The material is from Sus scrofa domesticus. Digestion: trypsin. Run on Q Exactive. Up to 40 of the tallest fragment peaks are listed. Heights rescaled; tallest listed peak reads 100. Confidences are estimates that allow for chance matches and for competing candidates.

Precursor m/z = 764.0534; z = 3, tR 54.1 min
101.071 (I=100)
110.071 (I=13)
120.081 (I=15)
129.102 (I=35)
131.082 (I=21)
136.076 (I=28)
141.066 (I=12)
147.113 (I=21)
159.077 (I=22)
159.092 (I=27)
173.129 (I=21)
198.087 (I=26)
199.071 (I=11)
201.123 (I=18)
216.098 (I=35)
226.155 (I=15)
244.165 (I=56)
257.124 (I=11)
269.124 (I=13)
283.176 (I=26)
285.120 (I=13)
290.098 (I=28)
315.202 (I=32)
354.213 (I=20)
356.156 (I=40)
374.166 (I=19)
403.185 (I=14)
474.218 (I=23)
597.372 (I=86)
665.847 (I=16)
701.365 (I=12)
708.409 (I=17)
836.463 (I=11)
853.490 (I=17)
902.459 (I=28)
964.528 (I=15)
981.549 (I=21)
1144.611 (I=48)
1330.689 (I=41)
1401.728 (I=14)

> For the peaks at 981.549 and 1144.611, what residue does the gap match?
Peak-to-peak difference 163.062; matches tyrosine (Y), residue mass 163.063.

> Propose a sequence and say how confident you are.
ASQSVSSELAWYQQQPGKAPK
Confidence: very high, 99%
Runners-up: -

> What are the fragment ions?
101.071 Imm-Q
129.102 y1-H2O+
131.082 a2+
136.076 Imm-Y
141.066 b2-H2O+
147.113 y1+
159.077 b2+
159.092 Imm-W
198.087 SQ-H2O internal
216.098 SQ internal
226.155 y2-H2O+
244.165 y2+
257.124 QQ internal
269.124 b3-H2O+
283.176 PGK internal
315.202 y3+
354.213 PGKA internal
356.156 b4-H2O+
374.166 b4+
403.185 VSSE internal
597.372 y6+
665.847 y11++
701.365 y12++
708.409 y7-NH3+
836.463 y8-NH3+
853.490 y8+
964.528 y9-NH3+
981.549 y9+
1144.611 y10+
1330.689 y11+
1401.728 y12+

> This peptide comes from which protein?
Ig-like domain-containing protein (A0A8D0ZE18), residues 53 to 73 (other genes whose proteins hold it: 9).

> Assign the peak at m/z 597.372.
Peak m/z 597.372 -> y6+: the last 6 residues (PGKAPK), charge 1+.

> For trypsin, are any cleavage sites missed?
1: after K18.

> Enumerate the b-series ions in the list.
b2 and b4.